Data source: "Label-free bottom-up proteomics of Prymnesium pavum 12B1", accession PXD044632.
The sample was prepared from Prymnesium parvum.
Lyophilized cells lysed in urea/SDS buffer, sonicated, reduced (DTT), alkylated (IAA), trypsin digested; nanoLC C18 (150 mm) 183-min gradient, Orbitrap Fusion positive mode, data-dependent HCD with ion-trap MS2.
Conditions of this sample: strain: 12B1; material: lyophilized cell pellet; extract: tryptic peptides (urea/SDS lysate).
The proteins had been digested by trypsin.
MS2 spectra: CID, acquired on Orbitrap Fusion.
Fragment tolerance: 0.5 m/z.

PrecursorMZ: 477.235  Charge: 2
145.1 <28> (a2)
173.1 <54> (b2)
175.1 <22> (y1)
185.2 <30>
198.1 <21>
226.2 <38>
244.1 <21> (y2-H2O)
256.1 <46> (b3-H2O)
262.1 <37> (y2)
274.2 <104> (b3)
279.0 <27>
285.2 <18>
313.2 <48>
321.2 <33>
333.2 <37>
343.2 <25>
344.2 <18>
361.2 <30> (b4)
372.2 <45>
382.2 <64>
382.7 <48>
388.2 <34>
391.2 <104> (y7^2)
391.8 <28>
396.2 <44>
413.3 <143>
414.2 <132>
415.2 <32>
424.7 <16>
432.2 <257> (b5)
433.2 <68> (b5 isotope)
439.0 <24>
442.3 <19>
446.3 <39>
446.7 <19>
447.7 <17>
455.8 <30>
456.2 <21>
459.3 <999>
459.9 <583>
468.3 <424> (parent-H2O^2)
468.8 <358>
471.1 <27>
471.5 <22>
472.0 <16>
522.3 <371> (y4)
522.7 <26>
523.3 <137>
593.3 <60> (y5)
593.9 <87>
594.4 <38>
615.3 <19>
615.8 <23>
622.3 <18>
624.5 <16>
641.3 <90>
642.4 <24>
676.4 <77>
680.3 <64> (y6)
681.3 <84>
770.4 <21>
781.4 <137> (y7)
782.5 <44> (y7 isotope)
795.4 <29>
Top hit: ATTSAPYSR (confidence 99%)
PTMs: none
Monoisotopic mass: 952.4614 Da
Explained intensity: 33%
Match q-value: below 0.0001
Source protein: Uncharacterized protein (AB1Y20_017270, A0AB34JK02)
Location: 445-453